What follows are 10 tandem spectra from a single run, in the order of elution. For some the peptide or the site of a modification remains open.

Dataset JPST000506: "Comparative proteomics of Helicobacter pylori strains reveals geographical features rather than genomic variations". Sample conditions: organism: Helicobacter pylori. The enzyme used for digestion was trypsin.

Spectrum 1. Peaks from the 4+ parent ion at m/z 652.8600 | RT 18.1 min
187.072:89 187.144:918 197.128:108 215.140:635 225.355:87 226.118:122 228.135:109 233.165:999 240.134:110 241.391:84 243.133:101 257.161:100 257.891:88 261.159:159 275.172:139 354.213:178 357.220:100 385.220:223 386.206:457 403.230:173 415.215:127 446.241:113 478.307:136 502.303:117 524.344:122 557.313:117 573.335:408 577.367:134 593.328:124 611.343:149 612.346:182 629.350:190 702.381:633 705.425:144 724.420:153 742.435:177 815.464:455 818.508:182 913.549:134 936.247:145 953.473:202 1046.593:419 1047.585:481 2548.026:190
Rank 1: TLEATLLVPQKLENNELEAVQQK - probable
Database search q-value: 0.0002; Measured neutral mass: 2607.411 Da
Peaks accounted for:
a2: 187.144
b2: 215.140
y6: 702.381
y3-NH3: 386.206
y7: 815.464
y5: 573.335
y3-H2O: 385.220
b6: 629.350
internal PQK: 354.213
b7: 742.435
y3: 403.230
b7-H2O: 724.420
b6-H2O: 611.343
y2: 275.172
b4: 415.215
internal PQ: 226.118
y4: 502.303
internal VQ: 228.135
b2-H2O: 197.128
internal LE: 243.133
y2-H2O: 257.161

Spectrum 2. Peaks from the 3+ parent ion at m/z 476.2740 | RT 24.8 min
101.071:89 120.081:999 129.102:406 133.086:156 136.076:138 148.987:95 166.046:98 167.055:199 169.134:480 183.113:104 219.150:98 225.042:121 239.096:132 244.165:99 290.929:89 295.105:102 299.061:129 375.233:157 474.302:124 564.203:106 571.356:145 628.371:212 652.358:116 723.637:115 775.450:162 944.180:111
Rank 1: ENLPVVFGPVLSR - probable
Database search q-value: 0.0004; Measured neutral mass: 1425.800 Da
Peaks accounted for:
imm(F): 120.081
y6: 628.371
y7: 775.450
y3: 375.233
y5: 571.356
y4: 474.302
b6: 652.358

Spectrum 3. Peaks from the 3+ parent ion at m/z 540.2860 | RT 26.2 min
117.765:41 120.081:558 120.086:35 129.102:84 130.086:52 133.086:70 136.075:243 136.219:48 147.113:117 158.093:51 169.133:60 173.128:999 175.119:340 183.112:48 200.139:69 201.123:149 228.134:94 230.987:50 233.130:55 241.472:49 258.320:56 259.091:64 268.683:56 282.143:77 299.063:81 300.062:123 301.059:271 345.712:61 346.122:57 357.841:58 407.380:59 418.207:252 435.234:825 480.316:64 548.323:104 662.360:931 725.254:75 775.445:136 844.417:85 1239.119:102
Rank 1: SIEESLNALNIPYR - probable
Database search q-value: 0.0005; Measured neutral mass: 1617.836 Da
Peaks accounted for:
a2: 173.128
y5: 662.360
y3: 435.234
y1: 175.119
y3-NH3: 418.207
imm(Y): 136.075
b2: 201.123
y6: 775.445
y4: 548.323
internal LN: 228.134
b8: 844.417
internal LN-CO: 200.139
internal EE: 259.091
internal EES: 346.122
y1-NH3: 158.093
b2-H2O: 183.112

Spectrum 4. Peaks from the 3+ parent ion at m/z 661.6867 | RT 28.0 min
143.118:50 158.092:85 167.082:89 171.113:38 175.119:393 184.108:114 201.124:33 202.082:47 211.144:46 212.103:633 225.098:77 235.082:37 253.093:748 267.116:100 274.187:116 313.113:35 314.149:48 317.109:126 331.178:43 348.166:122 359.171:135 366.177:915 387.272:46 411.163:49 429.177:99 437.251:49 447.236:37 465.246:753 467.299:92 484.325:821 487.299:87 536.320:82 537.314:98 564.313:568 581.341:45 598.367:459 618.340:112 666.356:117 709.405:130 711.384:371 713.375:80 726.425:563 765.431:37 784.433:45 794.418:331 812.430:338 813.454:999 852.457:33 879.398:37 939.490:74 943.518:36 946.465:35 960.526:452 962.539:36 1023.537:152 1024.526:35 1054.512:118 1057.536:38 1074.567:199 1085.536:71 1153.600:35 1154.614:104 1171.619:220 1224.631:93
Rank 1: DHLVVFTPNFSQNPLVR - confident
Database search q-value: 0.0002; Protein's organism: Helicobacter pylori; Measured neutral mass: 1982.038 Da
Peaks accounted for:
y7: 813.454
b3: 366.177
y4: 484.325
b4: 465.246
b2: 253.093
internal PN: 212.103
b5: 564.313
y6: 726.425
y5: 598.367
y8: 960.526
y1: 175.119
b6: 711.384
b7: 812.430
b7-H2O: 794.418
y10: 1171.619
y9: 1074.567
internal PNF: 359.171
y6-NH3: 709.405
b3-H2O: 348.166
y2: 274.187
internal PN-CO: 184.108
y4-NH3: 467.299
y1-NH3: 158.092
a5: 536.320
a2: 225.098
a4: 437.251
y3: 387.272
internal PL: 211.144
a7: 784.433
y5-NH3: 581.341
y9-NH3: 1057.536
b4-H2O: 447.236
b2-H2O: 235.082

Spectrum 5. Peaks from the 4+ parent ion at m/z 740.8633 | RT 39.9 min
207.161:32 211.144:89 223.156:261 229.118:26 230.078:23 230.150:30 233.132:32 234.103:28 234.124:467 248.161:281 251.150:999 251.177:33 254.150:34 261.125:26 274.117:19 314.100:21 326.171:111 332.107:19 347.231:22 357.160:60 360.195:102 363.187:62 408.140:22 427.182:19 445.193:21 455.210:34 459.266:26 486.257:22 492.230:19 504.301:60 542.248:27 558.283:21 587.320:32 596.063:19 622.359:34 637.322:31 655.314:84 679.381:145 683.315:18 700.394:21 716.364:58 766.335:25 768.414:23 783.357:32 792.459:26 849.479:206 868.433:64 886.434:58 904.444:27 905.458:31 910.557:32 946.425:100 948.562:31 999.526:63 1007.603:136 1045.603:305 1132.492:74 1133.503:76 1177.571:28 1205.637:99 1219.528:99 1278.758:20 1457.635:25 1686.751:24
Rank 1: LHPIDESLIKEEVTHSWYQYEDTK - probable
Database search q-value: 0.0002; Measured neutral mass: 2959.424 Da
Peaks accounted for:
b2: 251.150
y2: 248.161
a2: 223.156
internal PID: 326.171
y9: 1219.528
internal PI: 211.144
y8 isotope: 1133.503
y8: 1132.492
y3: 363.187
internal PIDE: 455.210
y6: 783.357
y2-H2O: 230.150
internal PIDES: 542.248
internal ID: 229.118
y11: 1457.635
internal YED: 408.140
internal KEEV: 486.257
internal IDES: 445.193
internal DES-H2O: 314.100
internal SW: 274.117
internal DES: 332.107
y4: 492.230
Probably co-isolated: M(+15.99)LVVGAESTIC(+57.02)PVGIGGFASIK, 3+, precursor 741.39. Ions: b2 261.125, y3 347.231, b3 360.195, b4 459.266, b6 587.320, y6 622.359, y7 679.381, b7 716.364, y8 792.459, y9 849.479, b9 904.444, y10 948.562, y11 1045.603, b11 1177.571, y12 1205.637

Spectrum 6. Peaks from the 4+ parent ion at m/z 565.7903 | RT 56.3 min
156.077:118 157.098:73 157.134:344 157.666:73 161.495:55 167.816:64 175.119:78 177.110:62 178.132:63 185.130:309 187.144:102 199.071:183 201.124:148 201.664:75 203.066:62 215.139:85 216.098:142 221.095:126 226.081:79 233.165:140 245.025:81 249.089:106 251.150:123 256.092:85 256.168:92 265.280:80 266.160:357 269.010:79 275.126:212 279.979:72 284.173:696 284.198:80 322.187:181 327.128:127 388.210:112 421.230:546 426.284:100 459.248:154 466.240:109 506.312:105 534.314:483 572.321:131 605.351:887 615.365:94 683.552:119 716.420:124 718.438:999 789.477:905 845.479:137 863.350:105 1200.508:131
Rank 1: M(+15.99)TDQLHETLDSALALALHHK - possible; M(+15.99)TDQLHETLDSAIALALHHK - possible
The sequence fits with Ile and with Leu.
Measured neutral mass: 2259.132 Da
Peaks accounted for (top candidate):
y6: 718.438
y7: 789.477
y5: 605.351
y2: 284.173
y3: 421.230
y4: 534.314
y2-H2O: 266.160
internal AL-CO: 157.134
internal AL: 185.130
internal HH: 275.126
internal ALH: 322.187
internal ALHH: 459.248
b10: 1200.508
a2: 221.095
internal LH: 251.150
internal LHH: 388.210
b2: 249.089
internal TL-CO: 187.144
internal ALA: 256.168
internal TL: 215.139
internal DS: 203.066

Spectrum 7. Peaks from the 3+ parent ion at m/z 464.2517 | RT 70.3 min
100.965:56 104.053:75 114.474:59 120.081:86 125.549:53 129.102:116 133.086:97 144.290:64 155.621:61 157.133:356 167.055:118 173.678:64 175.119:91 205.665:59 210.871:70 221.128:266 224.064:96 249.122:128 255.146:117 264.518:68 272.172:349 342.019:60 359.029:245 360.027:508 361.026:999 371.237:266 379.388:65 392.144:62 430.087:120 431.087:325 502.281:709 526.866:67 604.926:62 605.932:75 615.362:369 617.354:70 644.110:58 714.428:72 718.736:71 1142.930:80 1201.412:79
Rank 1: ALTFEDVLMVPR - confident
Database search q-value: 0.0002; Protein's organism: Helicobacter pylori; Measured neutral mass: 1389.733 Da
Peaks accounted for:
y4: 502.281
y5: 615.362
a2: 157.133
y2: 272.172
y3: 371.237
y2-NH3: 255.146
y1: 175.119
imm(F): 120.081
imm(M): 104.053
y6: 714.428
internal FED: 392.144

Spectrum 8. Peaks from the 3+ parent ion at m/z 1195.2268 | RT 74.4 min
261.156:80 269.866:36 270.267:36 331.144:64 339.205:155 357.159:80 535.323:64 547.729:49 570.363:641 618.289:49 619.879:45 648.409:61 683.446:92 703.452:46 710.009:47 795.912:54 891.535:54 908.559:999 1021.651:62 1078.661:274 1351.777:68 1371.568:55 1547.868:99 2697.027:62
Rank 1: IFC(+57.02)SC(+57.02)STSFGESPNSNTC(+57.02)PVC(+57.02)LGLPGALPVLNK - probable
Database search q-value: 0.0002; Protein's organism: Helicobacter pylori; Measured neutral mass: 3582.659 Da
Peaks accounted for:
y9: 908.559
y5: 570.363
y11: 1078.661
internal LPGA: 339.205
y6: 683.446
b2: 261.156
internal C(+57.02)PV: 357.159
y13: 1351.777
internal PGALPV: 535.323
internal C(+57.02)LG: 331.144
y10: 1021.651
y9-NH3: 891.535

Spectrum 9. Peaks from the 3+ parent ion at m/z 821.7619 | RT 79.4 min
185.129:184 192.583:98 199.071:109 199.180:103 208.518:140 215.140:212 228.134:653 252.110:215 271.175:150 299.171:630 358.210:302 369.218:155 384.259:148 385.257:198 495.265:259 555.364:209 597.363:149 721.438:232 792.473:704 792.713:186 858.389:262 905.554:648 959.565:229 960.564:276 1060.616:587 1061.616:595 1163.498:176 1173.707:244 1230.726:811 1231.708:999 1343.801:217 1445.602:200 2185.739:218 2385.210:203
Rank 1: IPFEEQNLSEEEILALLHNPK - probable
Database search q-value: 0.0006; Measured neutral mass: 2462.264 Da
Peaks accounted for:
y7: 792.473
y8: 905.554
b3: 358.210
b7: 858.389
y4: 495.265
y6: 721.438
b12: 1445.602

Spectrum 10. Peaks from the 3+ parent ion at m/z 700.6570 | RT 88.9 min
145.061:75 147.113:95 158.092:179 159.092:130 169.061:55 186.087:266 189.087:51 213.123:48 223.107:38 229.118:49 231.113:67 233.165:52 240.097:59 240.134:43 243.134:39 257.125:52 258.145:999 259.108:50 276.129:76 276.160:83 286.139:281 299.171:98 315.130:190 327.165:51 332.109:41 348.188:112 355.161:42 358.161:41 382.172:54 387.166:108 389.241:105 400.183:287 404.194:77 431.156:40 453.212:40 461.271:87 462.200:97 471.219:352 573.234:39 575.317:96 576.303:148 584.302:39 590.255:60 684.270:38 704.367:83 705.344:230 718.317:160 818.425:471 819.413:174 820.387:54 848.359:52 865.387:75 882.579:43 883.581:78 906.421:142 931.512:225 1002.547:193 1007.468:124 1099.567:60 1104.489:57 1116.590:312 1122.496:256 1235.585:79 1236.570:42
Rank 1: NAEFQQFLDTSDEWIEK - confident
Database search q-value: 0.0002; Protein's organism: Helicobacter pylori; Measured neutral mass: 2098.949 Da
Peaks accounted for:
y2-H2O: 258.145
b2: 186.087
y9: 1122.496
b3: 315.130
a2: 158.092
b6: 718.317
y7: 906.421
imm(W): 159.092
y8: 1007.468
y3: 389.241
b4: 462.200
y4: 575.317
y1: 147.113
y5: 704.367
y2: 276.160
y10: 1235.585
internal FQQ: 404.194
b7: 865.387
b5: 590.255
y9-H2O: 1104.489
b2-NH3: 169.061
b7-NH3: 848.359
internal QQ: 257.125
internal TS: 189.087
internal LD: 229.118
y10 isotope: 1236.570
internal SDE: 332.109
internal DEW: 431.156
internal IE: 243.134
b5-NH3: 573.234